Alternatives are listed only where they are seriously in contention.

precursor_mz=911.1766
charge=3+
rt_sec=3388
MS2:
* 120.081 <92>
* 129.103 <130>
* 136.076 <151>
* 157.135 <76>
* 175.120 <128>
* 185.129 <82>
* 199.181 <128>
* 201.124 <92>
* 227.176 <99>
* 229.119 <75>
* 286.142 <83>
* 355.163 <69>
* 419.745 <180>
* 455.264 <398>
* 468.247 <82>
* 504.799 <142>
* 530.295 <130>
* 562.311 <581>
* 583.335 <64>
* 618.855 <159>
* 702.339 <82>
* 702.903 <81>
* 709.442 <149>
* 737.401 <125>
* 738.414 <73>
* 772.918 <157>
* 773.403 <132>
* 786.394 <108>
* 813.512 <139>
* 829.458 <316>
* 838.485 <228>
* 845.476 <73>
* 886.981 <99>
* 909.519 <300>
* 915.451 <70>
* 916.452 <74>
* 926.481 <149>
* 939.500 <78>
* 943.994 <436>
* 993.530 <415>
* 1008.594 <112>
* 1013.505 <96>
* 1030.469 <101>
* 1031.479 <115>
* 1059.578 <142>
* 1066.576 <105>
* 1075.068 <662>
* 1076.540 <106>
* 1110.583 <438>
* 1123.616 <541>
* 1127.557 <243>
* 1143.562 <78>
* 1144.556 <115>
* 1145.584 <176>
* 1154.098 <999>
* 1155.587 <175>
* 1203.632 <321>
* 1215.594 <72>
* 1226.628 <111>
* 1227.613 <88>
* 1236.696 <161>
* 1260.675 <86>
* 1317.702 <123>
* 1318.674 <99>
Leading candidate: LIAMDPVLAAAVLNLVNSPYYGLASR (prob. 90%)
Modified residues: none | Calculated mass: 2730.4779 Da | Error: +11.0 ppm | Bonds covered: 6 of 25 | Protein: diguanylate cyclase (DVU_3180, Q726B9) | Protein positions: 47-72
Interpreted peaks:
- y1+, 175.120
- y8+, 926.481
- y9+, 1013.505
- y10+, 1127.557
- y11+, 1226.628
- b2+, 227.176
- a2+, 199.181
- imm Y, 136.076

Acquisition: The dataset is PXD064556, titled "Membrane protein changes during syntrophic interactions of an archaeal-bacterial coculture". The study's record names Nitratidesulfovibrio vulgaris str. Hildenborough and Methanococcus maripaludis S2. Conditions of this sample: material: whole cells; medium: CCMA medium, anaerobic, 37 °C; time: stationary phase. Proteins were proteolysed with trypsin. Spectra were recorded on Orbitrap Exploris 480 using HCD fragmentation.